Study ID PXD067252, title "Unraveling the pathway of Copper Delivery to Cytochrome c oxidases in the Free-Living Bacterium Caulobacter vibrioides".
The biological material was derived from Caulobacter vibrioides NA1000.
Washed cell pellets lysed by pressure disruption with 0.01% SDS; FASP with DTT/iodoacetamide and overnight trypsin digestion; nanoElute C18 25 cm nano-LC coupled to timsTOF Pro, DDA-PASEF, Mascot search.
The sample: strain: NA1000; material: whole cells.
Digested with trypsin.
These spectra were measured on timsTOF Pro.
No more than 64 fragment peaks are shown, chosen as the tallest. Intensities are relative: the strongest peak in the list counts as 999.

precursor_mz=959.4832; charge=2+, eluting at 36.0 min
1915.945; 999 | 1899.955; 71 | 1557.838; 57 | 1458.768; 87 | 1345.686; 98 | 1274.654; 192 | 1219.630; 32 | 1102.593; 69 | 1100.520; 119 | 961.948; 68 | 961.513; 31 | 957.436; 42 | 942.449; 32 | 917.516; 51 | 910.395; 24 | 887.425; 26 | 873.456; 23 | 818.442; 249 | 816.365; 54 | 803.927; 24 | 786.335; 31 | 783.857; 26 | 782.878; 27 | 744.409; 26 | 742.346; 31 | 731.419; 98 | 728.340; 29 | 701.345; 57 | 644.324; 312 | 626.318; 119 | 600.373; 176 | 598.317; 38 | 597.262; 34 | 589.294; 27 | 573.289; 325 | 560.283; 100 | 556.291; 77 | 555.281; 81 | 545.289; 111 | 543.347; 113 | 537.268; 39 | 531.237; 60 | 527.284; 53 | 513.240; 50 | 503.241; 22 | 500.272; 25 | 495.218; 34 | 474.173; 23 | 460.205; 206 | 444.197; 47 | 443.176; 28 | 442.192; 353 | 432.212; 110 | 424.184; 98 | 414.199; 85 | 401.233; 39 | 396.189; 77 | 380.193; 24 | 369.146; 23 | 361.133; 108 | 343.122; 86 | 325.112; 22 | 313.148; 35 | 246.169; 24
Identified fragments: 343.12: b4-H2O, 361.13: b4, 432.21: a5, 442.19: b5-H2O, 443.18: b5-NH3, 460.21: b5, 543.35: y5, 555.28: b6-H2O, 573.29: b6, 600.37: y6, 626.32: b7-H2O, 644.32: b7, 701.35: b8, 731.42: y7, 816.37: b9, 818.44: y8, 873.46: y18++, 917.52: y9, 1100.52: b12, 1102.59: y11, 1274.65: y13, 1345.69: y14, 1458.77: y15, 1557.84: y16
Call: N[Deamidated]GSTVIAGDGQVSMGPTVVK
Conf.: almost certain, 99%
Molecular formula: C80H136N22O30S | Calculated monoisotopic mass: 1916.9513 Da | Precursor mass error: +0.3 ppm | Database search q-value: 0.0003 | Species: Caulobacter vibrioides | Measured neutral mass: 1916.952 Da